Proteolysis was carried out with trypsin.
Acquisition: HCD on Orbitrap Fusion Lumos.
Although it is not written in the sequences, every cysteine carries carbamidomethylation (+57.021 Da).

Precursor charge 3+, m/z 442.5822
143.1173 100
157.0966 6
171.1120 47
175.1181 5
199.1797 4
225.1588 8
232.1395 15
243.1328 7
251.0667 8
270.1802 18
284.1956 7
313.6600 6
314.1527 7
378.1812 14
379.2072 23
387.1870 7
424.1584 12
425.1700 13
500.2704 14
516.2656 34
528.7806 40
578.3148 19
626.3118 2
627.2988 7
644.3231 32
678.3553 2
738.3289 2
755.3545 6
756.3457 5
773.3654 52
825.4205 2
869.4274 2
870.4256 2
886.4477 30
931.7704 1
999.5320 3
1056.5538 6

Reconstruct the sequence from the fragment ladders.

From precursor m/z 442.5822 and charge 3+, the neutral mass comes to 1324.725 Da.

y series, C-terminal end first, starting from the mass of water plus a proton (19.018):
y1 175.1181: +156.1003 = R
y2 232.1395: +57.0214 = G
y3 379.2072: +147.0677 = F
y4 516.2656: +137.0584 = H
y5 644.3231: +128.0575 = Q
y6 773.3654: +129.0423 = E
y7 886.4477: +113.0823 = L/I
y8 999.5320: +113.0843 = L/I
y9 1056.5538: +57.0218 = G
How far from the last y ion to MH+? 269.18 = a gap that could be L/I + R

The b series goes from the N-terminus, and its starting value is a proton (1.007):
b2 171.1120: +170.1047 = a gap that could be A + V, or G + L/I
b3 270.1802: +99.0682 = V

What the steps support is [gap 170.1047]VGLLEQHFGR; they leave the rest open. Read L as L or I.

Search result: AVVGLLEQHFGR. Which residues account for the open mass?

AV weighs 170.106, for the gap of 170.1047.
Its calculated mass is 1324.725 Da, and the precursor gives 1324.725.

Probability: 99%
Annotation: 143.1173: a2, 157.0966: int(VG), 171.1120: b2, 175.1181: y1, 232.1395: y2, 243.1328: int(LE), 270.1802: b3, 284.1956: int(GLL), 314.1527: y5-NH3^2, 378.1812: y6-H2O^2, 379.2072: y3, 387.1870: y6^2, 500.2704: y8^2, 516.2656: y4, 528.7806: y9^2, 578.3148: y10^2, 627.2988: y5-NH3, 644.3231: y5, 755.3545: y6-H2O, 756.3457: y6-NH3, 773.3654: y6, 869.4274: y7-NH3, 870.4256: y7-NH3 M+1, 886.4477: y7, 999.5320: y8, 1056.5538: y9